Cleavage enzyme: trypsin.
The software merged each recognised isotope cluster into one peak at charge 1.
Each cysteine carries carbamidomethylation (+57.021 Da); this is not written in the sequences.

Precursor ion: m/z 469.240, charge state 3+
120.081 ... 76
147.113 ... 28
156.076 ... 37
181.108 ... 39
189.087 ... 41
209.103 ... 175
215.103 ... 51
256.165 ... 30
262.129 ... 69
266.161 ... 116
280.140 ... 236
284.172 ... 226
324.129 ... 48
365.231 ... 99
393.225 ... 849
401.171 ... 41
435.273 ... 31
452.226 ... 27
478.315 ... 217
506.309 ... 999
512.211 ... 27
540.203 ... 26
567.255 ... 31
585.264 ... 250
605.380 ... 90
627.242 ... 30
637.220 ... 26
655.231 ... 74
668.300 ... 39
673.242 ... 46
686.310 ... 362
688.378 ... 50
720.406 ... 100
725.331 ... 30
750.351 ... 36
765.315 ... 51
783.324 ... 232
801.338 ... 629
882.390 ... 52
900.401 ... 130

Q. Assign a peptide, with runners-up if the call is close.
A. HAALLVDTDGEHK
Confidence: almost certain, 99%

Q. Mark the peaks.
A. b5 at 506.309 | b4 at 393.225 | y7 at 801.338 | y6 at 686.310 | y5 at 585.264 | b3 at 280.140 | y7-H2O at 783.324 | y2 at 284.172 | a5 at 478.315 | b2 at 209.103 | y8 at 900.401 | y2-H2O at 266.161 | b7 at 720.406 | a4 at 365.231 | b6 at 605.380 | b3-H2O at 262.129 | y8-H2O at 882.390 | int. VD at 215.103 | int. GEH at 324.129 | y7^2 at 401.171 | y6-H2O at 668.300 | a2 at 181.108 | y5-H2O at 567.255 | int. AAL at 256.165 | y1 at 147.113 | y4-H2O at 452.226